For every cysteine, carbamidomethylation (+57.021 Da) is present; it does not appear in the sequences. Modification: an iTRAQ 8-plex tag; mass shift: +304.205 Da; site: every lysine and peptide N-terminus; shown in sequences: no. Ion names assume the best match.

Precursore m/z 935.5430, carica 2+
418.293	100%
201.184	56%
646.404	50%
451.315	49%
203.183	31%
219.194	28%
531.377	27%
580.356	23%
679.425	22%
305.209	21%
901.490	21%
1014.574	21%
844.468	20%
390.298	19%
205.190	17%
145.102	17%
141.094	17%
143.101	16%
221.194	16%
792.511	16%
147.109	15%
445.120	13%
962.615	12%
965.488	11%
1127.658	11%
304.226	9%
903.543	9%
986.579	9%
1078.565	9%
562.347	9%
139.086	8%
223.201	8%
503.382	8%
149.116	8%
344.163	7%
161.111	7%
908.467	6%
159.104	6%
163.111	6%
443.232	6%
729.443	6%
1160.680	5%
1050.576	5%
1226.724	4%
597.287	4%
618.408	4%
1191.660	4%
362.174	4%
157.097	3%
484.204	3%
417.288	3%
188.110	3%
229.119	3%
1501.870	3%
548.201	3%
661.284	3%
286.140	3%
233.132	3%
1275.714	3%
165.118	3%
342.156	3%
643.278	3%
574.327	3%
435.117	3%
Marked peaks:
m/z 451.315: y1 +K
m/z 580.356: y2 +E
m/z 679.425: y3 +V
m/z 792.511: y4 +I
m/z 962.615: y6 +GI
m/z 418.293: b1 +L
m/z 531.377: b2 +L
m/z 646.404: b3 +D
m/z 908.467: b5 +M[+15.9949]D
m/z 965.488: b6 +G
m/z 1078.565: b7 +I
m/z 1191.660: b8 +I
m/z 562.347: y2-H2O
m/z 1160.680: y8-CH4SO
m/z 1275.714: y9-CH4SO
m/z 729.443: b4-CH4SO
m/z 844.468: b5-CH4SO
m/z 901.490: b6-CH4SO
m/z 1014.574: b7-CH4SO
m/z 1127.658: b8-CH4SO
m/z 1226.724: b9-CH4SO
m/z 390.298: a1
m/z 503.382: a2
m/z 618.408: a3
m/z 1050.576: a7
m/z 903.543: parent-CH4SO 2+
m/z 229.119: internal LD
m/z 286.140: internal DGI
m/z 435.117: internal DM[+15.9949]DG
m/z 305.209: intact tag
Likeliest peptide: LLDM[+15.9949]DGIIVEK
Confidence: 99%
Modified residues: oxidation on M4 | Formula: C69[13C]14H144N18[15N]2O25S | Calculated monoisotopic mass: 1869.0743 Da | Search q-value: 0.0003 | Observed mass: 1869.071 Da

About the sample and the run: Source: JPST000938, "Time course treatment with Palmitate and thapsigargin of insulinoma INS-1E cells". Taxonomy: Rattus rattus. Experimental condition: material: INS-1E insulinoma cells; strain: INS-1E. Peptides were produced with trypsin as the protease. Recorded with HCD fragmentation (instrument: LTQ Orbitrap Velos).